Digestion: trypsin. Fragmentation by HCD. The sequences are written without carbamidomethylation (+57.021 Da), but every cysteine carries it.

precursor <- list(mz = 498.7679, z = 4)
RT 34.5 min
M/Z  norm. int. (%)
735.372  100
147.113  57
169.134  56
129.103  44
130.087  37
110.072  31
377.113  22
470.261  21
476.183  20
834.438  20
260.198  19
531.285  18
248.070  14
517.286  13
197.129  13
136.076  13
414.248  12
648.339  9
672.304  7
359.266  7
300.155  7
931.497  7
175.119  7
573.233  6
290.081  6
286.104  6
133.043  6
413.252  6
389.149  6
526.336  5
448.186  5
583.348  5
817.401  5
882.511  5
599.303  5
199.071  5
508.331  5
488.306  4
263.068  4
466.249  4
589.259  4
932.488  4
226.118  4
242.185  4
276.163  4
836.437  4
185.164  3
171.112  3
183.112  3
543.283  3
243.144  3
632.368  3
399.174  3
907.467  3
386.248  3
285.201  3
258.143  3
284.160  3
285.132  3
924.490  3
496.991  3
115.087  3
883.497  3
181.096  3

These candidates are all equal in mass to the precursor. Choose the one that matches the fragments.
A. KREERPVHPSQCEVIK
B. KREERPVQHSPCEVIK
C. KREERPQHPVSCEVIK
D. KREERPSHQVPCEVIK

Option C, KREERPQHPVSCEVIK. The b and y ions that match come to 10 for A, 10 for B, 16 for C and 10 for D.

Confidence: very strong, 99%
Assignments: 110.072 H immonium | 129.103 y1-H2O | 130.087 y1-NH3 | 133.043 C(cam) immonium | 147.113 y1 | 169.134 internal PV-CO | 197.129 internal PV | 226.118 internal PQ | 242.185 y2-H2O | 248.070 internal SC | 260.198 y2 | 284.160 internal PVS | 285.201 b2 | 290.081 internal CE | 359.266 y3 | 377.113 internal SCE | 386.248 a3 | 389.149 internal CEV | 414.248 b3 | 466.249 y8 2+ | 476.183 internal VSCE | 488.306 y4 | 531.285 b8 2+ | 543.283 b4 | 573.233 internal PVSCE | 648.339 y5 | 672.304 internal PVSCEV | 735.372 y6 | 817.401 b13 2+ | 834.438 y7 | 907.467 b7-NH3 | 924.490 b7 | 931.497 y8 | 932.488 y15 2+